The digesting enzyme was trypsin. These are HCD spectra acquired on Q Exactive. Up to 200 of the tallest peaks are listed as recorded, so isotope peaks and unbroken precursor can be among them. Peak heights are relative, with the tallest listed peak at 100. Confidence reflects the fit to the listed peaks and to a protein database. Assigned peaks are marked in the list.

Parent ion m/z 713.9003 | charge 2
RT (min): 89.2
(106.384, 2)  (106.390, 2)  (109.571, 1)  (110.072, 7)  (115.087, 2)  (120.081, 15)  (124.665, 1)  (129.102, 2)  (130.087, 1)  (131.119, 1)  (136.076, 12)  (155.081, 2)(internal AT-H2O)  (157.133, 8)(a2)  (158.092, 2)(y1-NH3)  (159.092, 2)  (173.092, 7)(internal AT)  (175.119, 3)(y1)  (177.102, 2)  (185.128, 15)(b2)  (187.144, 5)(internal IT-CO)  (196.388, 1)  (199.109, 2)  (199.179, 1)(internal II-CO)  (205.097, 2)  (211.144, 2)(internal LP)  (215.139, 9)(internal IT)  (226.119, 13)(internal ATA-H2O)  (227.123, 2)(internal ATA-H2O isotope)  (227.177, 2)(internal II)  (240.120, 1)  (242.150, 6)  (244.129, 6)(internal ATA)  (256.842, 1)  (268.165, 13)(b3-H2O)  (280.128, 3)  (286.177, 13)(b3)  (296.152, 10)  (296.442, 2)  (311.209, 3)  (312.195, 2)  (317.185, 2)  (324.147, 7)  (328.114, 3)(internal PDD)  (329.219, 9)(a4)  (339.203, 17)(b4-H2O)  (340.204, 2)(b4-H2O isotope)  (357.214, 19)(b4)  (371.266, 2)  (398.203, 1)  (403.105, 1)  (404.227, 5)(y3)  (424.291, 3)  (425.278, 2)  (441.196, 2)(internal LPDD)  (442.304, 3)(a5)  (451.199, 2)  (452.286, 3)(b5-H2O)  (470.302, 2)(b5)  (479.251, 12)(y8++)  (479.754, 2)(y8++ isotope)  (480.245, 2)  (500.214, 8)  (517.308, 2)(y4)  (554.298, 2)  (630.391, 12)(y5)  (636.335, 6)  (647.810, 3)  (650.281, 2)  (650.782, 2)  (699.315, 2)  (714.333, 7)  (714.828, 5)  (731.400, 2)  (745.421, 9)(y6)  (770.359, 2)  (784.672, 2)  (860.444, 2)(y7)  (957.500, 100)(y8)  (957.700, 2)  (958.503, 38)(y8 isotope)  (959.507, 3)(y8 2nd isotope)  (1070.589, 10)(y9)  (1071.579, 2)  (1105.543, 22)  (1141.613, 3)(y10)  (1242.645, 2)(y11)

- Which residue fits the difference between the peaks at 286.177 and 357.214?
  Observed difference: 71.037. Matching residue: alanine (A). Residue mass: 71.037.

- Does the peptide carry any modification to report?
  No, none to report.

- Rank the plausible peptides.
  IATALPDDIITQR
Match probability: 99%

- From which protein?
  DnaJ homolog subfamily C member 1 (Dnajc1, Q61712), residues 400 to 412.

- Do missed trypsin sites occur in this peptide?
  None present.

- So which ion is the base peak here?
  m/z 957.500 is due to y8, that is, the last 8 residues (PDDIITQR), charge 1+.

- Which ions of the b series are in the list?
  b2, b3, b4 and b5.